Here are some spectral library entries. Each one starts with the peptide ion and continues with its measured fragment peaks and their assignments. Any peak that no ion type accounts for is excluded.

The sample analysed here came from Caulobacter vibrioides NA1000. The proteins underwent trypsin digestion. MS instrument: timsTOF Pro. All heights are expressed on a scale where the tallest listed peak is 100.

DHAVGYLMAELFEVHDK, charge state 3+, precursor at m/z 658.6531
253.094 | 17 b2
399.199 | 22 y3
544.241 | 16 b10^2
544.277 | 7 y9^2
601.291 | 7 y10-NH3^2
609.786 | 6 y10^2
627.310 | 24 y5
643.285 | 100 b6
756.366 | 75 b7
774.378 | 75 y6
887.420 | 26 b8
887.466 | 10 y7
958.440 | 17 b9
1016.521 | 9 y8
1087.489 | 26 b10
1827.848 | 20 b16
1973.944 | 37 precursor
Conf.: 99%